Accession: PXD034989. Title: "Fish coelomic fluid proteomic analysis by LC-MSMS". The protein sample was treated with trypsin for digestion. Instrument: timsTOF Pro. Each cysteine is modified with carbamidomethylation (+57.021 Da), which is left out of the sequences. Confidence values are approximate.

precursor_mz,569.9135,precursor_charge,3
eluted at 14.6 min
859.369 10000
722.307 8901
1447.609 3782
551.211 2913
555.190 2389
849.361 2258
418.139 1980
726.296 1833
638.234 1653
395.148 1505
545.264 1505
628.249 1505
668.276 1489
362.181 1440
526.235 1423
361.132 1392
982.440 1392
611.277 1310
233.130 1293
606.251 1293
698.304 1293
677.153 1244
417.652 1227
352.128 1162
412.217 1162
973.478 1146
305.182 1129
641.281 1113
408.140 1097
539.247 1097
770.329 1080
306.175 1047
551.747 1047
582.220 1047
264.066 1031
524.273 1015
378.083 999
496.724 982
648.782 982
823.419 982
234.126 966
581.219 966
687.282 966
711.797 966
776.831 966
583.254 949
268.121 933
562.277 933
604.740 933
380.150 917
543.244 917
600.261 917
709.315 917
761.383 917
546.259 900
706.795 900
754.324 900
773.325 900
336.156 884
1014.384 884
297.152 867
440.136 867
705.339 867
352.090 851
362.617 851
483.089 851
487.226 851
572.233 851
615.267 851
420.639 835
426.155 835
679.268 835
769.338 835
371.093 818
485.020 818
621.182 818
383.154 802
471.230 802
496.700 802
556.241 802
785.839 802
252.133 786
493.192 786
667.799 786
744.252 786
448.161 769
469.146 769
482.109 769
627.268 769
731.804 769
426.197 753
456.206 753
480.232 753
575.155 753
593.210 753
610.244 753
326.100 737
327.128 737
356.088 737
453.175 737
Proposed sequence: M[Oxidation]IDGSSEIHCQETGK
Probability: 0.90
Mods: oxidation on M1
Formula: C67H110N20O28S2
Error: -3.1 ppm
Share of listed intensity explained: 28%
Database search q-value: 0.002
Protein match: Complement factor H-like (LOC113064972, A0A6P6M6D8)
Protein positions: 178-192
Order not fixed by the main ion series: M1-I2, D3-I8, Q11-E12, T13-K15
Peak identities: 859.369 y7, 722.307 y6, 1447.609 y13, 849.361 b8, 418.139 internal-CQE, 545.264 y5-NH3, 361.132 internal-GSSE, 233.130 a2, 305.182 y3, 562.277 y5, 426.155 internal-HCQ, 456.206 b5-CH4SO